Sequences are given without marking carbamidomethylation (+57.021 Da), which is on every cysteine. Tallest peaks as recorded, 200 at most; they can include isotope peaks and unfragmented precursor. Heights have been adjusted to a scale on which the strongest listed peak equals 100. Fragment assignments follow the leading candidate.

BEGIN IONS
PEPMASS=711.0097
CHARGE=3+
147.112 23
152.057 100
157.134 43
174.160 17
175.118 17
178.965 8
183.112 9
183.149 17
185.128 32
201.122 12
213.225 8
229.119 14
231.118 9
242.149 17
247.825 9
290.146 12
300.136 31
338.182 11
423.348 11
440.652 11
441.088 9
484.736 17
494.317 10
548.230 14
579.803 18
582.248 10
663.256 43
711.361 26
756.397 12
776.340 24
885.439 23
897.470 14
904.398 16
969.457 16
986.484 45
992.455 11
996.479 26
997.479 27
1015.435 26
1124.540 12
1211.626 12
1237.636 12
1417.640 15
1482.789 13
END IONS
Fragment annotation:
y1: 175.118
y2: 290.146
y4: 548.230
y5: 663.256
y6: 776.340
y7: 904.398
b6: 756.397
b7: 885.439
b8: 986.484
y8-NH3: 1015.435
b8-NH3: 969.457
b8-H2O²⁺: 484.736
ID: RIDELEETIQQIDEEDR (almost certain)
Theoretical neutral mass: 2130.0077 Da
Mass error: -0.2 ppm
Share of listed intensity explained: 31%
Bond coverage: 9 of 16
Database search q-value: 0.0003
Protein's organism: Caenorhabditis elegans
Neutral mass: 2130.007 Da
Order taken from the database: R1-E6, I9-Q10

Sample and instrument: Source organism: Caenorhabditis elegans. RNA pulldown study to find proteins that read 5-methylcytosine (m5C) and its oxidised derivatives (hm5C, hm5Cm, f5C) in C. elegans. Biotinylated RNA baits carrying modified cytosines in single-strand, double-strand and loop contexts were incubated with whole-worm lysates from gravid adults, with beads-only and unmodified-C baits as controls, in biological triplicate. Sample conditions: material: whole worm lysate, RNA bait pulldown; time: gravid adult; medium: NGM plates with E. coli HB101. Proteins were subjected to digestion with trypsin. The instrument was Q Exactive. Fragments with a clear isotope pattern were recalculated as singly charged ions.